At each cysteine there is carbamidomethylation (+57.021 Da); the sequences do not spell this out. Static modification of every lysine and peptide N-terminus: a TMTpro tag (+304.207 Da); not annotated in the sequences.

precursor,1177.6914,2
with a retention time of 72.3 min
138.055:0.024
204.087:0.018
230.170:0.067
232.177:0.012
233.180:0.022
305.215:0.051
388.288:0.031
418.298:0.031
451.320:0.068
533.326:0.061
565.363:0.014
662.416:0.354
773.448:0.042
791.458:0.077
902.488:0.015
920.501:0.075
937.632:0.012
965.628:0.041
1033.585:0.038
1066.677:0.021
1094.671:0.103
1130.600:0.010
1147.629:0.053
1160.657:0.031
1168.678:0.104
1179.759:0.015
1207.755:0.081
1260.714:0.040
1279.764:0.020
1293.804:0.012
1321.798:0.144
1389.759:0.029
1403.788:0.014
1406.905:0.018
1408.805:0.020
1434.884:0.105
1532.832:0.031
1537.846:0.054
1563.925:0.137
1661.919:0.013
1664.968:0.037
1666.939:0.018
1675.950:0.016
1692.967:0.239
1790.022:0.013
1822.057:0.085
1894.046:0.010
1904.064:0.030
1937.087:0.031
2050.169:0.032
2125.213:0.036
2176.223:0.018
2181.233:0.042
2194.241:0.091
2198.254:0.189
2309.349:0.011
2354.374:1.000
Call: LDKELNIEEPNK (very high)
Chemical formula: C86[13C]21H179N19[15N]6O32
Mass error: +0.3 ppm
Backbone bonds with an ion: 11 of 11
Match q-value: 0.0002
Precursor neutral mass: 2353.368 Da
Stretches of unproven order: none
Fragment annotation: 451.320 = y1, 565.363 = y2, 662.416 = y3, 791.458 = y4, 920.501 = y5, 1033.585 = y6, 1147.629 = y7, 1260.714 = y8, 1389.759 = y9, 1822.057 = y10, 1937.087 = y11, 418.298 = b1, 533.326 = b2, 965.628 = b3, 1094.671 = b4, 1207.755 = b5, 1321.798 = b6, 1434.884 = b7, 1563.925 = b8, 1692.967 = b9, 1790.022 = b10, 1904.064 = b11, 773.448 = y4-H2O, 902.488 = y5-H2O, 1130.600 = y7-NH3, 1675.950 = b9-NH3, 937.632 = a3, 1066.677 = a4, 1179.759 = a5, 1293.804 = a6, 1664.968 = a9, 1168.678 = p-H2O++, 2354.374 = p, 305.215 = cleaved tag

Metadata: Sample source (organism): Rattus norvegicus. Recorded for this sample: material: hippocampus; time: young adult (8 weeks old at start); tmt mix: ethanol gavage and water gavage rats; fraction: 2. The proteins were cleaved with trypsin. Recorded on Q Exactive HF.